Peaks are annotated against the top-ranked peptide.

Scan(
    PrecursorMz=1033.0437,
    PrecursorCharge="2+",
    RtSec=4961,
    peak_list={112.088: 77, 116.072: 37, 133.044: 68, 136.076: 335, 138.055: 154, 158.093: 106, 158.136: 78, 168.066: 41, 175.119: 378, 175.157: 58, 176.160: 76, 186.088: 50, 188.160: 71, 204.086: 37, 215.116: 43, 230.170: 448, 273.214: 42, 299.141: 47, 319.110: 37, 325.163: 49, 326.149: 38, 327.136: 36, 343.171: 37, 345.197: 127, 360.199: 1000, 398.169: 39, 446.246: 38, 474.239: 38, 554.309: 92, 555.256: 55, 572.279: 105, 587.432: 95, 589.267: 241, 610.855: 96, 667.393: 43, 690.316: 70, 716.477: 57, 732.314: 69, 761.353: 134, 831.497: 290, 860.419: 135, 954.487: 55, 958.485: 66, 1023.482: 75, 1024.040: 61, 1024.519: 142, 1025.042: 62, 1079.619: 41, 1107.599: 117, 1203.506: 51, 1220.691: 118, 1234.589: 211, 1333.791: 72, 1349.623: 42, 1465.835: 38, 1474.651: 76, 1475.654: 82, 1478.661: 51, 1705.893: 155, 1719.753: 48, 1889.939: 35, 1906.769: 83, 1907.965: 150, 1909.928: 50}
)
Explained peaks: 175.12 [y1 +R], 360.20 [y3 +GQ], 572.28 [y5 +PD], 732.31 [y6 +C(+57.02)], 958.49 [y8 +LL], 1234.59 [y10 +FE], 1349.62 [y11 +D], 1478.66 [y12 +E], 587.43 [b1 +(+229.16)-K(+229.16)], 716.48 [b2 +E], 831.50 [b3 +D], 1107.60 [b5 +FE], 1220.69 [b6 +L], 610.86 [b6 2+], 1333.79 [b7 +L], 667.39 [b7 2+], 1705.89 [b10 +C(+57.02)PD], 158.09 [y1-NH3], 343.17 [y3-NH3], 555.26 [y5-NH3], 1079.62 [a5], 1024.04 [precursor-H2O 2+], 1024.52 [precursor-NH3 2+], 186.09 [GQ internal], 398.17 [PDGQ internal], 112.09 [Imm-R-NH3], 133.04 [Imm-C(cam)], 230.17 [cleaved tag]
Rank 1: (+229.16)-K(+229.16)EDFELLC(+57.02)PDGQR, firm
Modifications: a TMT 6/10/11-plex tag on the N-terminus, a TMT 6/10/11-plex tag on K1 and carbamidomethylation on C8; Matched intensity: 59%; Protein: Serotransferrin (INHCA, A0A8C0TKF4); Species: Canis lupus; Precursor neutral mass: 2064.073 Da; Order not fixed by the main ion series: F4-E5, P9-D10, G11-Q12

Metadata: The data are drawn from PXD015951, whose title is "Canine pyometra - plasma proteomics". The sample material stems from Canis lupus familiaris. Recorded for this sample: material: blood plasma. Digestion was done with trypsin. Measurements were performed with Q Exactive Plus as the instrument.